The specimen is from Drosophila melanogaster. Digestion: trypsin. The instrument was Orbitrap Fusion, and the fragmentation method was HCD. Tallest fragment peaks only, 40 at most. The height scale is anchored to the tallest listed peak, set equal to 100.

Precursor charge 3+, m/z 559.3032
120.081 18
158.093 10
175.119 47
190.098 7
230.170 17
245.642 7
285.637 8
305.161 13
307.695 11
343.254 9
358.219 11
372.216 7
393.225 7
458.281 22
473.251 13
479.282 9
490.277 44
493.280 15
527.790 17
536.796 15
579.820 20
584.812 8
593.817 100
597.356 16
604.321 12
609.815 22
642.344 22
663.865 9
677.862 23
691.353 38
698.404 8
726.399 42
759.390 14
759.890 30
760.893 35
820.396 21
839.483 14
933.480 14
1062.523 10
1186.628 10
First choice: [+229.1629]-IDRELESNPAFR
Confidence in the match: near certain, 99%
PTMs: a TMT 6/10/11-plex tag on the N-terminus | Elemental formula: C70[13C]4H119N20[15N]O23 | Monoisotopic mass: 1674.8892 Da | Mass error: -0.9 ppm | Share of listed intensity explained: 81% | Bond coverage: 11 of 11 | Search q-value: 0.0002 | Taxon: Drosophila melanogaster
Fragment matches:
y1 175.119
y3 393.225
y4 490.277
y4++ 245.642
y5 604.321
y6 691.353
y7 820.396
y8 933.480
y9 1062.523
y10++ 609.815
b1 343.254
b2 458.281
b3++ 307.695
b4++ 372.216
b6++ 493.280
b7++ 536.796
b8 1186.628
b8++ 593.817
b9++ 642.344
b10++ 677.862
y1-NH3 158.093
y2-NH3 305.161
y4-NH3 473.251
b3-NH3 597.356
b4-NH3 726.399
b5-NH3 839.483
b7-H2O++ 527.790
b8-H2O++ 584.812
Imm-F 120.081
tag ion 230.170